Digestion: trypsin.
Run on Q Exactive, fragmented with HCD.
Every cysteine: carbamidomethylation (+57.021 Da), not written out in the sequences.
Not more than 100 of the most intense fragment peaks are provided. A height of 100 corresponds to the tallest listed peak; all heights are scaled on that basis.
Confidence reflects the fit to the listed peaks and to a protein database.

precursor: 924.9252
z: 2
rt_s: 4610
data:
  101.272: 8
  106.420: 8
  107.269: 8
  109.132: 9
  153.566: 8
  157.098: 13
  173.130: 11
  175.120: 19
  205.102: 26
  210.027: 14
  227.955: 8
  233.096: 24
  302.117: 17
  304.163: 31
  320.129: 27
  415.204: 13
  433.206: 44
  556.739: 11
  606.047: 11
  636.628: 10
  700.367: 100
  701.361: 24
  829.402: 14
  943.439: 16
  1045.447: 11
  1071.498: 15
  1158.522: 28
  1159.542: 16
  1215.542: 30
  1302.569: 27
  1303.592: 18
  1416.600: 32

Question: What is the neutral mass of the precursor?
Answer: 1847.836 Da, which is the difference m/z − 1.00728 multiplied by 2.

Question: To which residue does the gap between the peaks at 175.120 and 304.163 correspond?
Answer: The gap equals 129.043 and corresponds to glutamate (E), which has a residue mass of 129.043.

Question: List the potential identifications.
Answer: TMSLNSGSQNEPAVEER (99%)

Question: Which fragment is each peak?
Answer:
175.120: y1
205.102: a2
233.096: b2
302.117: b3-H2O
304.163: y2
320.129: b3
415.204: b4-H2O
433.206: b4
700.367: y6
829.402: y7
943.439: y8
1071.498: y9
1158.522: y10
1215.542: y11
1302.569: y12
1416.600: y13

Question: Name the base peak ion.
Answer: The peak at m/z 700.367 comes from y6, that is, the last 6 residues (PAVEER), charge 1+.

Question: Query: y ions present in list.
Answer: y1, y2, y6, y7, y8, y9, y10, y11, y12 and y13.

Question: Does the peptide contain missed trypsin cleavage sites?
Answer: None present.

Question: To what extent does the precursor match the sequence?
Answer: From the calculated m/z, 924.9233, an error of +2.1 ppm follows.